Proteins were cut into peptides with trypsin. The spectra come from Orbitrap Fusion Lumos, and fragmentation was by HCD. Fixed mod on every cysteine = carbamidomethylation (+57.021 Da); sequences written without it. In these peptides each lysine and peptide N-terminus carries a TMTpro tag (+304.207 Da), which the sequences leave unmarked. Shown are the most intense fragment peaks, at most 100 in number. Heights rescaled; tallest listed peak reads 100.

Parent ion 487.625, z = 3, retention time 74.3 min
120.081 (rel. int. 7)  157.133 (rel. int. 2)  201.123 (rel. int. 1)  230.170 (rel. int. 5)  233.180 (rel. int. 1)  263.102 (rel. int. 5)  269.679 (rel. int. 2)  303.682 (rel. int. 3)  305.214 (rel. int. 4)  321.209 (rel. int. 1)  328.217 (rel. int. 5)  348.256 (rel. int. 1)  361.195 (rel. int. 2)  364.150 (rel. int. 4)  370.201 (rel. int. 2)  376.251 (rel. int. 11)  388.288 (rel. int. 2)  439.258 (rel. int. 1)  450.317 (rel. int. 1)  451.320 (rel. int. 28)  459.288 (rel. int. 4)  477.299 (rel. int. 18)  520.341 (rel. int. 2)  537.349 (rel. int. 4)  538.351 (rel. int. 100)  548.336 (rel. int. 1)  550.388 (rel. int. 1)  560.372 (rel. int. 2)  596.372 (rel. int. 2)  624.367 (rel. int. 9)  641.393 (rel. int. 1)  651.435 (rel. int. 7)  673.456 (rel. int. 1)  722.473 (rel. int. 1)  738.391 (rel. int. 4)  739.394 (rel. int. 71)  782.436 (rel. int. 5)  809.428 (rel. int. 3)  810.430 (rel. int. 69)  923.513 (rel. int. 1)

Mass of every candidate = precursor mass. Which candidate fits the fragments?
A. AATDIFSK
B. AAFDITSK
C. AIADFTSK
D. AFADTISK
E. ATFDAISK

E

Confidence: 0.99
Assignments: 451.320 y1; 538.351 y2; 269.679 y2^2+; 651.435 y3; 722.473 y4; 376.251 b1; 477.299 b2; 624.367 b3; 739.394 b4; 810.430 b5; 923.513 b6; 520.341 y2-H2O; 459.288 b2-H2O; 348.256 a1; 596.372 a3; 782.436 a5; 201.123 internal-IS; 263.102 internal-FD; 364.150 internal-TFD; 120.081 imm. F; 305.214 tag ion